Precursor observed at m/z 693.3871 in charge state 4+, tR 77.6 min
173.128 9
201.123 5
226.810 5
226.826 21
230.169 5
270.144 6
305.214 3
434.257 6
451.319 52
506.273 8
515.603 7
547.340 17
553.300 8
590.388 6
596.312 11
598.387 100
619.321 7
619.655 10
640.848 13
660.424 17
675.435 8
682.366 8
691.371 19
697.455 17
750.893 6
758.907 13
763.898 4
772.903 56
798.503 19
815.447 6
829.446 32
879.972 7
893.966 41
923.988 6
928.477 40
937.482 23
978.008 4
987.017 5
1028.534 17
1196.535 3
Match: (tmtpro)-ELIPHRDDTYLESVTVFK(tmtpro) [very strong, 99%]
Formula: C114[13C]14H202N26[15N]4O37 | Precursor mass error: -0.2 ppm | Cleavages seen: 13 of 17 | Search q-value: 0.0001 | Protein match: PtrB protein (ptrB, Q6MII2) | Observed mass: 2769.519 Da
Matched peaks: [(173.128, "int VT-CO"), (201.123, "int VT"), (305.214, "cleaved tag"), (434.257, "b1+"), (451.319, "y1+"), (515.603, "b10+++"), (547.340, "b2+"), (553.300, "b11+++"), (596.312, "b12+++"), (598.387, "y2+"), (640.848, "b8++"), (660.424, "b3+"), (682.366, "b9-H2O++"), (691.371, "b9++"), (697.455, "y3+"), (763.898, "b10-H2O++"), (772.903, "b10++"), (798.503, "y4+"), (829.446, "b11++"), (893.966, "b12++"), (928.477, "b13-H2O++"), (937.482, "b13++"), (978.008, "b14-H2O++"), (987.017, "b14++"), (1028.534, "b15-H2O++")]

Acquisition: The sample analysed here came from Bdellovibrio bacteriovorus HD100. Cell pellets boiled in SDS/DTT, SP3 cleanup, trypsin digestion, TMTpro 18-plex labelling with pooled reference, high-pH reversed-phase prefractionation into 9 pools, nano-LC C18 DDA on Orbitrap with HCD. Experimental condition: strain: HD100 and K-12 MG1655; material: cell pellet; genotype: wild type; medium: Ca/HEPES buffer. The protein sample was treated with trypsin for digestion. Note that the instrument was Orbitrap Fusion Lumos.